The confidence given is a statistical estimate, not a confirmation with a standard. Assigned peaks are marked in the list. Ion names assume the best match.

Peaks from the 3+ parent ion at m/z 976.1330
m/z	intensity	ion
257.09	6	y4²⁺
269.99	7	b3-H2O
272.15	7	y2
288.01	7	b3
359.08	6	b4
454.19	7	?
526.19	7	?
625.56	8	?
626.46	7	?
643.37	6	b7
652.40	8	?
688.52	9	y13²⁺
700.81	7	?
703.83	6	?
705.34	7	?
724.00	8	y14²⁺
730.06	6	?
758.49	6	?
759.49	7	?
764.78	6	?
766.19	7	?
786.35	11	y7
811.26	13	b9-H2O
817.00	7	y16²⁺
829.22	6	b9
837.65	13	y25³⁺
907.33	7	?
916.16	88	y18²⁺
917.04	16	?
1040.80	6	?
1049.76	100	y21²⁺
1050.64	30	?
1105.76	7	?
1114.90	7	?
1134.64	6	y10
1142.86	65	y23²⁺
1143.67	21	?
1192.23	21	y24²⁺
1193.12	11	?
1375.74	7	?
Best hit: GTEAGQVGEPGIPTGEAGPSC[Propionamide]SSASDKLPR
Est. probability: 0.65
Alternative assignments: n/a
Measured neutral mass: 2925.377 Da

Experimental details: The origin of the sample is Homo sapiens. Experimental condition: strain: HEK293T; material: cells; treatment: biotin; extract: streptavidin pull-down of biotinylated proteins. The digesting enzyme was trypsin. Spectra were acquired by HCD fragmentation; the instrument was Orbitrap Fusion. Expect fragment mass errors of up to 0.5 m/z.